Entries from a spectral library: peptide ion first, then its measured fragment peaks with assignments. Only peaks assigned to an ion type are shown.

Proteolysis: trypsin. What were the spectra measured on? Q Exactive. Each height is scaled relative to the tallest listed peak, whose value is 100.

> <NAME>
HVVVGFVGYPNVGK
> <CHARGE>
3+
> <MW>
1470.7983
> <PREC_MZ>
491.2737
[120.08,100] (Imm-F)
[136.08,82] (Imm-Y)
[514.30,63] (y5)
[639.36,43] (b6)
[129.10,34] (y1-H2O)
[110.07,32] (Imm-H)
[237.13,30] (b2)
[734.38,30] (y7)
[212.10,27] (int. PN)
[311.17,26] (int. PNV)
[303.20,18] (y3)
[147.11,17] (y1)
[611.37,17] (a6)
[209.14,9] (a2)
[677.36,9] (y6)
[336.20,7] (b3)
[318.19,7] (b3-H2O)
[417.24,6] (y4)
[435.27,6] (b4)
[130.09,5] (y1-NH3)
[204.13,5] (y2)
[339.18,5] (y6^2)
[157.10,5] (int. VG)
[257.65,5] (y5^2)
//
Probability: 0.99

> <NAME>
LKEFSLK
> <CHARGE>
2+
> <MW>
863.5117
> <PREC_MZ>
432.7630
[129.10,100] (y1-H2O)
[120.08,47] (Imm-F)
[623.34,29] (y5)
[751.43,16] (y6)
[147.11,16] (y1)
[605.33,10] (b5)
[130.09,9] (y1-NH3)
[494.29,7] (y4)
[367.71,6] (y6-NH3^2)
[376.22,6] (y6^2)
[347.23,5] (y3)
[346.14,5] (int. EFS-H2O)
[260.20,5] (y2)
[364.15,4] (int. EFS)
[242.19,3] (b2)
[371.23,1] (b3)
[733.43,1] (y6-H2O)
//
Probability: 0.99

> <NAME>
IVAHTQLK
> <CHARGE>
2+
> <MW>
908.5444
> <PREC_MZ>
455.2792
[185.16,100] (a2)
[110.07,89] (Imm-H)
[697.40,86] (y6)
[489.30,43] (y4)
[349.20,32] (y6^2)
[129.10,32] (y1-H2O)
[213.16,30] (b2)
[626.36,29] (y5)
[313.68,27] (y5^2)
[438.21,25] (int. AHTQ)
[147.11,21] (y1)
[679.39,15] (y6-H2O)
[209.10,15] (int. AH)
[230.11,12] (int. TQ)
[130.09,12] (y1-NH3)
[260.20,10] (y2)
[340.20,10] (y6-H2O^2)
[608.35,10] (y5-H2O)
[304.68,9] (y5-H2O^2)
[388.26,9] (y3)
[310.15,9] (int. AHT)
[650.36,8] (b6)
[101.07,6] (Imm-Q)
[181.11,6] (int. AH-CO)
[371.23,4] (y3-NH3)
//
Probability: 0.90
Alternatives: VIAHTQLK (0.05)